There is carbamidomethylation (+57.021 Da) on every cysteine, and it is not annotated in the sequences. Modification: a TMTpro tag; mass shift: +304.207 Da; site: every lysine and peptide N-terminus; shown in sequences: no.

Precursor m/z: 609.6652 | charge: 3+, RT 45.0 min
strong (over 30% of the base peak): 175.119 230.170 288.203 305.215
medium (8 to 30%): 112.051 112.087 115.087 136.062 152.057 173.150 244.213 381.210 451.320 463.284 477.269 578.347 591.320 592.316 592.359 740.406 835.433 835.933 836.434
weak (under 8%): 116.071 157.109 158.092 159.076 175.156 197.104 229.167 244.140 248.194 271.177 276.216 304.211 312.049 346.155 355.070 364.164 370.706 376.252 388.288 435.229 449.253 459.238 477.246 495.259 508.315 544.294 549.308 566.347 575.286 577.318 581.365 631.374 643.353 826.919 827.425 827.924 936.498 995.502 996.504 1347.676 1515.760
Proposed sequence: ASPAQDGRPPQTAAR
P(correct): 0.99
Alternatives: -
Mods: only the fixed ones | Molecular formula: C70[13C]7H128N24[15N]2O25 | Monoisotopic mass: 1825.9719 Da | Error: +1.0 ppm | Explained intensity: 23% | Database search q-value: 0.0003 | Species: Homo sapiens | Measured neutral mass: 1825.974 Da | Residues the ladder does not order: P3-A4, Q5-D6, G7-R8, P10-A14
Assignments:
175.119,y1
643.353,y6
740.406,y7
370.706,y7^2
477.269,y9^2
376.252,b1
463.284,b2
631.374,b4
544.294,b8^2
157.109,y1-H2O
158.092,y1-NH3
936.498,y9-NH3
1347.676,y13-NH3
112.087,imm(R-NH3)
305.215,whole tag

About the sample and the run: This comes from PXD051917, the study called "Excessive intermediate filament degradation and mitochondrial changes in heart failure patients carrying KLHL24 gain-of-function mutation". The biological source of the sample is Homo sapiens. The protease used was trypsin. MS instrument: Orbitrap Exploris 480 | fragmentation: HCD.